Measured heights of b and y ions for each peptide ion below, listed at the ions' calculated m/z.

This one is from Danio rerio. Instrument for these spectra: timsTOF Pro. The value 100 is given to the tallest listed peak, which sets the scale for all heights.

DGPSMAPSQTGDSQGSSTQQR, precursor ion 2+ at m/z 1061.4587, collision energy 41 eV
431.236 15 y3
488.181 56 b5
559.218 71 b6
619.316 16 y5
656.271 100 b7
706.348 13 y6
763.369 75 y7
871.361 16 b9
891.428 60 y8
972.409 13 b10
1144.458 15 b12
1150.508 31 y11
1359.548 16 b14

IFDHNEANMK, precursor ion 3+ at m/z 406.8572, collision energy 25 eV
278.153 31 y2
314.148 22 b5++
376.187 6 b3
392.196 34 y3
414.188 23 b7++
422.193 100 y7++
463.233 11 y4
471.209 11 b8++
479.706 83 y8++
513.246 13 b4
553.240 55 y9++
592.276 40 y5
706.319 25 y6
756.331 5 b6
827.368 15 b7
843.378 21 y7

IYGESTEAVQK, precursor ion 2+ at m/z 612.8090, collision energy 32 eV
275.171 68 y2
277.155 76 b2
334.176 96 b3
374.240 94 y3
445.277 76 y4
463.219 33 b4
550.251 32 b5
574.320 52 y5
675.367 91 y6
762.399 89 y7
780.341 11 b7
851.378 23 b8
891.442 48 y8
948.463 100 y9
950.447 22 b9
1111.527 27 y10

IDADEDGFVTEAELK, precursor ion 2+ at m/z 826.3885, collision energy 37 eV
229.118 94 b2
300.155 94 b3
389.239 73 y3
415.182 40 b4
460.277 100 y4
544.225 46 b5
589.319 16 y5
659.252 32 b6
690.367 63 y6
789.435 16 y7
962.410 14 b9
993.525 22 y9
1108.552 16 y10
1237.595 19 y11

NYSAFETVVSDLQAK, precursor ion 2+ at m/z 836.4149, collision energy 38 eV
278.114 17 b2
346.208 33 y3
365.146 56 b3
436.183 26 b4
459.293 47 y4
574.320 9 y5
583.251 59 b5
661.352 46 y6
712.294 29 b6
760.420 92 y7
813.341 30 b7
859.488 35 y8
912.410 16 b8
960.536 48 y9
1011.478 8 b9
1089.579 100 y10
1236.647 8 y11
1307.684 32 y12
1394.716 8 y13
1525.717 37 b14

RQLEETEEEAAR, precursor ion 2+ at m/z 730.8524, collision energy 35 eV
317.193 67 y3
398.251 69 b3
446.236 39 y4
527.294 66 b4
575.278 100 y5
656.336 64 b5
757.384 41 b6
805.369 58 y7
886.427 22 b7
934.411 34 y8
1015.469 20 b8
1144.512 62 b9
1215.549 14 b10
1286.586 17 b11
1304.596 14 y11

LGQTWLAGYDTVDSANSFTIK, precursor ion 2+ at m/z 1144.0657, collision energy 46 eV
299.171 38 b3
361.245 100 y3
400.219 32 b4
508.313 25 y4
586.298 72 b5
699.382 85 b6
709.388 77 y6
770.420 63 b7
982.484 17 y9
990.504 62 b9
1297.627 50 y12